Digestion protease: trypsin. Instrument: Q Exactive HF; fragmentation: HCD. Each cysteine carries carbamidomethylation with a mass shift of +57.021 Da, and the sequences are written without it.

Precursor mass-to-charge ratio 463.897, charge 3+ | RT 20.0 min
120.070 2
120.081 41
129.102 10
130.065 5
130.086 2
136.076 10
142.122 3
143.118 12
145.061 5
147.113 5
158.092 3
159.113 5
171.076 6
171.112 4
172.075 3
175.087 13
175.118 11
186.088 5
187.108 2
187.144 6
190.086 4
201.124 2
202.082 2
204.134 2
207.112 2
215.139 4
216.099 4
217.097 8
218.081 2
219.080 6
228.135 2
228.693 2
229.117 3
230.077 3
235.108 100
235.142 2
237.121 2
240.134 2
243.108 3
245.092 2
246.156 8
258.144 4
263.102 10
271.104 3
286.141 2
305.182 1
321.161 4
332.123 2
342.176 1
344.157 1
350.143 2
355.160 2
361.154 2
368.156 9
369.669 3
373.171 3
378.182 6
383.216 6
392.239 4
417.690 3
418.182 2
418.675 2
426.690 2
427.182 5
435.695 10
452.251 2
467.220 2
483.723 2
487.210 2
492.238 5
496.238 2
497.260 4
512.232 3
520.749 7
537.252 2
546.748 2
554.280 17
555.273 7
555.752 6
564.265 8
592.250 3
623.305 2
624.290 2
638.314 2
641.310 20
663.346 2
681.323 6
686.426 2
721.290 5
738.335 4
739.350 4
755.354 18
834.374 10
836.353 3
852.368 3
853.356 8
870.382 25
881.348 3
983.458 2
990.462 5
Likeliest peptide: ITNAGVLESHPHD, fairly confident, 90%
Modified residues: none | Calculated monoisotopic mass: 1388.6684 Da | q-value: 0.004 | Specificity: one end was not made by the enzyme
Assignments: y2 = 271.104 | y3 = 368.156 | y5 = 592.250 | y6 = 721.290 | y7 = 834.374 | y7 2+ = 417.690 | y8 2+ = 467.220 | y9 = 990.462 | b2 = 215.139 | y3-H2O = 350.143 | a2 = 187.144